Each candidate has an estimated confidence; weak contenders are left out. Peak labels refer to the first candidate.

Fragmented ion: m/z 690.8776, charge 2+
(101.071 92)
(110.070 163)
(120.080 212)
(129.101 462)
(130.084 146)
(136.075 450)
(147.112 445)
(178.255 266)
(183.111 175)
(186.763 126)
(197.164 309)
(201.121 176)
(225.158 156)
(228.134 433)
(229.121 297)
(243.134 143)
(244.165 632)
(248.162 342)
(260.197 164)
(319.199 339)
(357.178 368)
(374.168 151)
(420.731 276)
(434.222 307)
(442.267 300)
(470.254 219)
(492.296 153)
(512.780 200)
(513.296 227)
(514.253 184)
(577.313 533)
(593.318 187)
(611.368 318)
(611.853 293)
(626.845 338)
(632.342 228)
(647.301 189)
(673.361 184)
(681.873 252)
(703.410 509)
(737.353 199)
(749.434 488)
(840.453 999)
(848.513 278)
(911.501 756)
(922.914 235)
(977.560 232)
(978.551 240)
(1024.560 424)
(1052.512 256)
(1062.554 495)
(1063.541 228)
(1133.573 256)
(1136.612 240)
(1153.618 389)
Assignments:
147.112  y1
248.162  y2
319.199  y3
434.222  y4
703.410  y7
840.453  y8
420.731  y8 2+
911.501  y9
1024.560  y10
1153.618  y11
577.313  y11 2+
626.845  y12 2+
228.134  b3
357.178  b4
470.254  b5
1062.554  b11
1133.573  b12
129.101  y1-H2O
130.084  y1-NH3
1136.612  y11-NH3
101.071  a2
442.267  a5
681.873  prec-H2O 2+
243.134  int. EL
110.070  immonium H
Leading candidate: GAVELAHAVVDATK 99%
Modified residues: none | Chemical formula: C60H101N17O20 | Precursor error: -0.2 ppm | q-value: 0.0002 | Measured neutral mass: 1379.741 Da

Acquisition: Sample conditions: organism: Saccharomyces cerevisiae. Peptides were generated by digestion with trypsin. How were the ions fragmented? By HCD.